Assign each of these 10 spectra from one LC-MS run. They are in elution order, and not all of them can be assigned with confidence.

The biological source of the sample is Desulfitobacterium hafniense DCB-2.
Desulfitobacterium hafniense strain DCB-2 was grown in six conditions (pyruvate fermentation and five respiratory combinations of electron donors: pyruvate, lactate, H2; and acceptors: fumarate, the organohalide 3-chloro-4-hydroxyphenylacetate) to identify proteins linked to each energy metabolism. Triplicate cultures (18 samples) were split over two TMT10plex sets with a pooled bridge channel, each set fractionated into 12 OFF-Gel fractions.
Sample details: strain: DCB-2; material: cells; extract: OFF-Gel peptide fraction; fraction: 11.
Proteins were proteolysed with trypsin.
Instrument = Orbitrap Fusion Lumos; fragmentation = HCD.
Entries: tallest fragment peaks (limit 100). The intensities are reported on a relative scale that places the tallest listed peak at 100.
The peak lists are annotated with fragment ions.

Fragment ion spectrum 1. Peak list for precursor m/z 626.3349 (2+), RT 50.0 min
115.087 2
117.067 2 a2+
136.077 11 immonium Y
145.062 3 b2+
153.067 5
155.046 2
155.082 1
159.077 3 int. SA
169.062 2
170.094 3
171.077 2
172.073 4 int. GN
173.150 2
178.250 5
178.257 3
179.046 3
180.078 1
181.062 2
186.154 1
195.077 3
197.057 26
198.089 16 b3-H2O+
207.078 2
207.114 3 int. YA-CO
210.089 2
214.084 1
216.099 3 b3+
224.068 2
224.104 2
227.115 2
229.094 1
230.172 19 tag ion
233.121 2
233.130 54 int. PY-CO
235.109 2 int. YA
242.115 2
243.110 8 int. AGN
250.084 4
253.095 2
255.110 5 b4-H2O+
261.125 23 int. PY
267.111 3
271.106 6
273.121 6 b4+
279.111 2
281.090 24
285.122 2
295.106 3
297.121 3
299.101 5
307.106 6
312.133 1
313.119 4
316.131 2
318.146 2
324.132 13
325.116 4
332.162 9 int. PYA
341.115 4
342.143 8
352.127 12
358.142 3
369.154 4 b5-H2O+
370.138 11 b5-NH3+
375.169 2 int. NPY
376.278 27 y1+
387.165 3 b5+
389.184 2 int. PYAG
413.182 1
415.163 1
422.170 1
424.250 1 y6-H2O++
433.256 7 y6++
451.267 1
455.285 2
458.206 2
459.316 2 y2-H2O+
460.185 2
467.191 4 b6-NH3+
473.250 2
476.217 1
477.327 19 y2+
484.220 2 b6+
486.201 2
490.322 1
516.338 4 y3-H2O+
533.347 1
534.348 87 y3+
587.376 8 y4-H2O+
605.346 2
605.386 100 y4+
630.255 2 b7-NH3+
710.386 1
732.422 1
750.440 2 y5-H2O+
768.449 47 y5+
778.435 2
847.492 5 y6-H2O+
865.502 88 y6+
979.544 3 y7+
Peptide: GSAGNPYAGTK[TMT6plex] (99%)
Modifications: a TMT 6/10/11-plex tag on K11
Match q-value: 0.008
Protein match: Rubrerythrin (Dhaf_2235, B8FSQ7)
Order not shown by the fragments: G1-S2

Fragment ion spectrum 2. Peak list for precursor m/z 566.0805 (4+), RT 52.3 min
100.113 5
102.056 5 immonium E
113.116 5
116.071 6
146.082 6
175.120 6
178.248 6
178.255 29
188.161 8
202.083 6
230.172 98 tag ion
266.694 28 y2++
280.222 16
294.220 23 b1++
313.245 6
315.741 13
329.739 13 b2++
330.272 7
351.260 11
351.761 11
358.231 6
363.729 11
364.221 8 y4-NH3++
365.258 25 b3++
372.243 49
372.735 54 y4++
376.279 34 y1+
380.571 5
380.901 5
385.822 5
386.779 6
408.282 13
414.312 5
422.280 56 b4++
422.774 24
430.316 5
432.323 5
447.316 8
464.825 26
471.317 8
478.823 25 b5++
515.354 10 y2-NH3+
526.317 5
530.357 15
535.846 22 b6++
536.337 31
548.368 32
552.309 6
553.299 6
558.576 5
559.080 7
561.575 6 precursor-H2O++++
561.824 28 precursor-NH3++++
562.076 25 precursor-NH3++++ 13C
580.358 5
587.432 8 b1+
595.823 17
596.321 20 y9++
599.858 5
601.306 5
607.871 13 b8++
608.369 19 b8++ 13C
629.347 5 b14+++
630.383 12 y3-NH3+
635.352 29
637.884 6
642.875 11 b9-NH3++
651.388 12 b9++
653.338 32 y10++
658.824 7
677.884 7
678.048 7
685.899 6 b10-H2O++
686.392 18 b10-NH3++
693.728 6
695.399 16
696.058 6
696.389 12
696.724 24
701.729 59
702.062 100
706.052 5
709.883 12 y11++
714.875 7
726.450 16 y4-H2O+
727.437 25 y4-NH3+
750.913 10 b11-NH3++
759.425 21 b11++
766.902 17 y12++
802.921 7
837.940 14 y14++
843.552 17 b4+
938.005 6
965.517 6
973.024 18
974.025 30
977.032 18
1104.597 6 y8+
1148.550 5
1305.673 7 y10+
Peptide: [TMT6plex]-K[TMT6plex]AANINSGSSEPN[Deamidated]RK[TMT6plex] (90%); [TMT6plex]-K[TMT6plex]AANIN[Deamidated]SGSSEPNRK[TMT6plex] (5%)
Modifications: a TMT 6/10/11-plex tag on the N-terminus, a TMT 6/10/11-plex tag on K1, deamidation on N13 and a TMT 6/10/11-plex tag on K15
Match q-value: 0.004
Protein match: Large ribosomal subunit protein uL11 (rplK, B8G1V0)
Order not shown by the fragments: S10-E11, P12-N13

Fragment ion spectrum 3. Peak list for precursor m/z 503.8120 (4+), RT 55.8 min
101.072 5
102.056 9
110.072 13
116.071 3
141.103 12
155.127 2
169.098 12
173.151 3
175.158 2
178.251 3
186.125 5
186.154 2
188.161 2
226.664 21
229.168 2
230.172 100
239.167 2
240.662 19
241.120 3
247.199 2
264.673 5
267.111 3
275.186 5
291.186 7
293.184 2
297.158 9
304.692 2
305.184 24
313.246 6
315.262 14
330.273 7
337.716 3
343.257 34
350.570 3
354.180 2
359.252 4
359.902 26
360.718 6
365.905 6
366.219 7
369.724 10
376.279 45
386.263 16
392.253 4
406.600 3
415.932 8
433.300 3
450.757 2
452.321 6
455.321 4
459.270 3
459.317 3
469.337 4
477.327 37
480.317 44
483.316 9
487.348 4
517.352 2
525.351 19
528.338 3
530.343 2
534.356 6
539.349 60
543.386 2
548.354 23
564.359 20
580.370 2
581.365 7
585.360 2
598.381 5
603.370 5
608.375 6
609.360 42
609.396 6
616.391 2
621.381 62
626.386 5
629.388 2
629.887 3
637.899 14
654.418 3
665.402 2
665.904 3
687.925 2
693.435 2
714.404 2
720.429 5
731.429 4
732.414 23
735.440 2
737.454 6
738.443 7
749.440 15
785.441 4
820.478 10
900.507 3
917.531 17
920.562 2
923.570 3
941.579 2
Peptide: not identified

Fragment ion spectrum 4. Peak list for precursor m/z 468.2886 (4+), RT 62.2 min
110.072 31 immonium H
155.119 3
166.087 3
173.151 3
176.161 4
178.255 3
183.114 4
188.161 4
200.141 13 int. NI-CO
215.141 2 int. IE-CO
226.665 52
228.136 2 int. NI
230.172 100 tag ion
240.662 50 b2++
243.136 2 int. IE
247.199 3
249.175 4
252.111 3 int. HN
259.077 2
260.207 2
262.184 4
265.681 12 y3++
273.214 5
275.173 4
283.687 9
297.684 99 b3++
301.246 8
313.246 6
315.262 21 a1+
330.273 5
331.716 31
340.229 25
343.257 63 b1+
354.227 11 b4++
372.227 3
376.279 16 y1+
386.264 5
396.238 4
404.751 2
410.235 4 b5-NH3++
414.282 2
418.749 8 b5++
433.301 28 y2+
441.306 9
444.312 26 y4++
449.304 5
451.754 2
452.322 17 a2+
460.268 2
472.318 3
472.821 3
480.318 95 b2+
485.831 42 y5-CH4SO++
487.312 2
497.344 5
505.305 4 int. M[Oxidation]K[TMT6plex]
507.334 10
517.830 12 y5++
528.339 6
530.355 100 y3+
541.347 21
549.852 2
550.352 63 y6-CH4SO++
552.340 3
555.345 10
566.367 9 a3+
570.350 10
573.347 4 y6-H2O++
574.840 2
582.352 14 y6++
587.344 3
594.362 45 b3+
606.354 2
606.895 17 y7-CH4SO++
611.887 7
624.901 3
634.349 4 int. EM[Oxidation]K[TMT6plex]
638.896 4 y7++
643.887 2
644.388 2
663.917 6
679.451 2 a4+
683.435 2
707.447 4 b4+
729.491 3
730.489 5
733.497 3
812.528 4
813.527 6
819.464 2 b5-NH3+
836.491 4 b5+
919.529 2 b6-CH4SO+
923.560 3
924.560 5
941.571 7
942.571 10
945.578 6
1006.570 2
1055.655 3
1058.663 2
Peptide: [TMT6plex]-LHNIEM[Oxidation]K[TMT6plex]PGK[TMT6plex] (99%)
Modifications: a TMT 6/10/11-plex tag on the N-terminus, oxidation on M6, a TMT 6/10/11-plex tag on K7 and a TMT 6/10/11-plex tag on K10
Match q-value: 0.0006
Protein match: Large ribosomal subunit protein uL2 (rplB, B8G1W9)
Order not shown by the fragments: none

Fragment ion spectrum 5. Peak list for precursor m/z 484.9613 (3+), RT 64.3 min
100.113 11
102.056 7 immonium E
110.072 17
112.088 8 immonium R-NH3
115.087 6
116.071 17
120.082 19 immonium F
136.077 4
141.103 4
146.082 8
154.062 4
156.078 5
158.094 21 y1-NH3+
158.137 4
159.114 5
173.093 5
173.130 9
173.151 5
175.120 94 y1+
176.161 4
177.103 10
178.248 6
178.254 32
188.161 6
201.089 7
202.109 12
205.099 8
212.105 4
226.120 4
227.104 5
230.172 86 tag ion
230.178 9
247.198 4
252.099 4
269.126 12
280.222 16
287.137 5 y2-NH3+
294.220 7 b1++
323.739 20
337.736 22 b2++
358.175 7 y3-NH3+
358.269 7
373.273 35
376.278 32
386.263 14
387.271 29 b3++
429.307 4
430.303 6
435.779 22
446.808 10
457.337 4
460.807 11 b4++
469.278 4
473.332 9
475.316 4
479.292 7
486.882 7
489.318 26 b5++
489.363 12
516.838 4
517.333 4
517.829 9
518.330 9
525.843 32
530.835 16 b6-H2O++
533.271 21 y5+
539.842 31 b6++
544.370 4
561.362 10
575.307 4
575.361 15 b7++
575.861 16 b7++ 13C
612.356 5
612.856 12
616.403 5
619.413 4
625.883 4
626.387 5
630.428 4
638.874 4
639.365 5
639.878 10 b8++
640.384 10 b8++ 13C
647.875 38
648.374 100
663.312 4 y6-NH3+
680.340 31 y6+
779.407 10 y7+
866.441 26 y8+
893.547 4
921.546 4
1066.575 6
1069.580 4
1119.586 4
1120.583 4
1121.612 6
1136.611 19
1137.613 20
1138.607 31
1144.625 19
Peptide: [TMT6plex]-K[TMT6plex]SVFGTAER (99%)
Modifications: a TMT 6/10/11-plex tag on the N-terminus and a TMT 6/10/11-plex tag on K1
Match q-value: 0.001
Protein match: Large ribosomal subunit protein uL18 (rplR, B8G1Y2)
Order not shown by the fragments: none

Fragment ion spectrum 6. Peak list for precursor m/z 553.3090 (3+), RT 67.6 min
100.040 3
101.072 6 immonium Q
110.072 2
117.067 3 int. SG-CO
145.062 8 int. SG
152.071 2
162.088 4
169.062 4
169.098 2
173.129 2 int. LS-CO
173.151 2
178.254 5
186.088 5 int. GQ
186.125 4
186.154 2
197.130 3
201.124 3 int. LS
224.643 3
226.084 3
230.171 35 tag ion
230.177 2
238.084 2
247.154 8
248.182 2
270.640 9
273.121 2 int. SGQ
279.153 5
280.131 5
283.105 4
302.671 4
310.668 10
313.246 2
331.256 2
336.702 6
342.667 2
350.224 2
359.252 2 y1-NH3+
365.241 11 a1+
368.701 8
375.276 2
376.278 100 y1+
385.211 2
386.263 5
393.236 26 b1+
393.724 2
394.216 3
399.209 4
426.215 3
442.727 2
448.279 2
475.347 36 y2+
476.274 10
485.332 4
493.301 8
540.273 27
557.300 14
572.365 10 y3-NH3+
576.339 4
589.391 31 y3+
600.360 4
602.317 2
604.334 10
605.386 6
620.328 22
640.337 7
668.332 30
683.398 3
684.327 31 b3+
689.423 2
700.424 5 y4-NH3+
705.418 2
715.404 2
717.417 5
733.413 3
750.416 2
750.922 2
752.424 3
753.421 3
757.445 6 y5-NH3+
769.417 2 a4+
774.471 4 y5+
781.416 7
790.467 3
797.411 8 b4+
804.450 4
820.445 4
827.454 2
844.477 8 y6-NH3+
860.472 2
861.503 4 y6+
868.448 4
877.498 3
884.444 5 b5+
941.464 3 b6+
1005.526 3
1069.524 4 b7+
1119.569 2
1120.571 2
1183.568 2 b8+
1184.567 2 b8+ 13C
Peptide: [TMT6plex]-YM[Dioxidation]QLSGQNVK[TMT6plex] (90%)
Modifications: a TMT 6/10/11-plex tag on the N-terminus, dioxidation on M2 and a TMT 6/10/11-plex tag on K10
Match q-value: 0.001
Protein match: Chaperone protein HtpG (htpG, Q24VT7)
Order not shown by the fragments: M2-Q3

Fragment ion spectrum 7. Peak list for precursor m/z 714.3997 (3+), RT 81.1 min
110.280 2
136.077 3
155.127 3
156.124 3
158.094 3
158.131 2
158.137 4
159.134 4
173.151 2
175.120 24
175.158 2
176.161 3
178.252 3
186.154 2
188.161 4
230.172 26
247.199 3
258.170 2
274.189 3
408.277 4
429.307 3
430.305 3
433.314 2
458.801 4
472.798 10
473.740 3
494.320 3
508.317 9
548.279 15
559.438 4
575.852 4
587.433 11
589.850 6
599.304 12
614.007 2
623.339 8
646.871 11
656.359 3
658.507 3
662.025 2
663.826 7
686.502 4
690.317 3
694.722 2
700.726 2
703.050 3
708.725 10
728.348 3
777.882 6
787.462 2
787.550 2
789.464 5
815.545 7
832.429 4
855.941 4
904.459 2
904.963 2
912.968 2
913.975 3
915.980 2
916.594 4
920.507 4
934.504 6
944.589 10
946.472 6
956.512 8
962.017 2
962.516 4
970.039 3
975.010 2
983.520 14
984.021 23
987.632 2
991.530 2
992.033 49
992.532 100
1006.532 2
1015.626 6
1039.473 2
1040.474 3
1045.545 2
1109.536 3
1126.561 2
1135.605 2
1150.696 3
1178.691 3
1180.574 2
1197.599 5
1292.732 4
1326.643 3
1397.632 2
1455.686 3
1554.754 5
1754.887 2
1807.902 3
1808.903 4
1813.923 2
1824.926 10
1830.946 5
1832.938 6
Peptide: unidentified

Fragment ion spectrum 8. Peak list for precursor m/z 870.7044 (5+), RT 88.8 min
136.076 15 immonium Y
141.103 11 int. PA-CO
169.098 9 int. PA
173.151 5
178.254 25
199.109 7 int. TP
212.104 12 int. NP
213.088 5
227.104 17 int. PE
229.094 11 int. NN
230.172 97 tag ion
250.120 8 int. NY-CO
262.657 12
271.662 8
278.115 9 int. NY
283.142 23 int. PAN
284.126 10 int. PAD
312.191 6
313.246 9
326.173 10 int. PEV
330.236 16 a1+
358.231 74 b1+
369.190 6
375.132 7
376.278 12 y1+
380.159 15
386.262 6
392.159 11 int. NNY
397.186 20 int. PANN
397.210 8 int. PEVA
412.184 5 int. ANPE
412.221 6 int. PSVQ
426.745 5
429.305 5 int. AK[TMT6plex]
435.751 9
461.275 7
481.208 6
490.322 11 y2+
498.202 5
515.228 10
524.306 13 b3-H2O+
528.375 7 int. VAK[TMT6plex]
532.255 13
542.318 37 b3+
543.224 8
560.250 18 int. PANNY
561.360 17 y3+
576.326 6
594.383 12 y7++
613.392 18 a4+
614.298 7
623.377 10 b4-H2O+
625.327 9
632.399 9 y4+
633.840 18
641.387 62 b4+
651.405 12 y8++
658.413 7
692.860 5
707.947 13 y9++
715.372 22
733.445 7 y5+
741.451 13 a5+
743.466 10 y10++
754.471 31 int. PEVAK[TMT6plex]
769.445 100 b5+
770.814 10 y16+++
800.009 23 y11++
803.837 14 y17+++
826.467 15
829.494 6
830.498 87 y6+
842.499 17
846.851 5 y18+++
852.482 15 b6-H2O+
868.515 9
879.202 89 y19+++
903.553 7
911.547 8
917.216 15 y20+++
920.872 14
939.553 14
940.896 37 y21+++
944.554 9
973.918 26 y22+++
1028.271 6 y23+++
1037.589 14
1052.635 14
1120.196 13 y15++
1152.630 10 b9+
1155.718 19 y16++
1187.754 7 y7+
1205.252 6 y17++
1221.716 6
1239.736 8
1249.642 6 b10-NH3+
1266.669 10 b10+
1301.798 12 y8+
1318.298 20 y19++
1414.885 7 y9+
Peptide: [TMT6plex]-QPSVQTPANNYVANPEVAK[TMT6plex]PADLALNK[TMT6plex]PTAANK[TMT6plex] with an M+1 precursor (95%)
Modifications: a TMT 6/10/11-plex tag on the N-terminus, a TMT 6/10/11-plex tag on K19, a TMT 6/10/11-plex tag on K27 and a TMT 6/10/11-plex tag on K33
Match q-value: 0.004
Protein match: Flagellar protein FlaG protein (Dhaf_4190, B8FTV5)
Order not shown by the fragments: P2-S3, T6-N9, K19-D22

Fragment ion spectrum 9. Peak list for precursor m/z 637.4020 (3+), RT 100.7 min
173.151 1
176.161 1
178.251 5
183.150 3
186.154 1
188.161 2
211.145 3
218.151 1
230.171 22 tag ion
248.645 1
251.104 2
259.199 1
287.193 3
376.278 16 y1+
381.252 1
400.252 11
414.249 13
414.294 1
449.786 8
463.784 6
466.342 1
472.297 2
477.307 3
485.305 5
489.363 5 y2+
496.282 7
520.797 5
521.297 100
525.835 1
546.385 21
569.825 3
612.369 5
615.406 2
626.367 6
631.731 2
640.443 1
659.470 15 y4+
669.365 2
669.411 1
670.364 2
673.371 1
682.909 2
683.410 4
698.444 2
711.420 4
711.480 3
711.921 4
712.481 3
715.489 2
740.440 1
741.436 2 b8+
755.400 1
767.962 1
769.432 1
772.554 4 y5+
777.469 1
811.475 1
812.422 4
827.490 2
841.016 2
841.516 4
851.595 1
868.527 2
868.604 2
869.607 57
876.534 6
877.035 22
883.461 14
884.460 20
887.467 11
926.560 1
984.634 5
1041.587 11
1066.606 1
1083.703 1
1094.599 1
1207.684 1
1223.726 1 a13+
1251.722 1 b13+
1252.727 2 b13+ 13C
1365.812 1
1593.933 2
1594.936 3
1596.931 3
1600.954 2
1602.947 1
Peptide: GGLLVMAVNPVSLGLLK[TMT6plex] (40%); GGLLVMAVNPVSLLGLK[TMT6plex] (10%)

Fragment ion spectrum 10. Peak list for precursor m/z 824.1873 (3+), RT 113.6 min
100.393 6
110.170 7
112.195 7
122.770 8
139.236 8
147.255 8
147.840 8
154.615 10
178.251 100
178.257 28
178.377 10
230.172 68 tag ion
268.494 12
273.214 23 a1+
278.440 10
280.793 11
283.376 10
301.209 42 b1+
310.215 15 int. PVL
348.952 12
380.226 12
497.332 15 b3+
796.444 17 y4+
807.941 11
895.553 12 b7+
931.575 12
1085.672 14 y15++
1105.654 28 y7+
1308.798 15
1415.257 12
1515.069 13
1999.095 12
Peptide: [TMT6plex]-APVLVEGIK[TMT6plex]PLVTTW[Dioxidation]K[TMT6plex] (40%)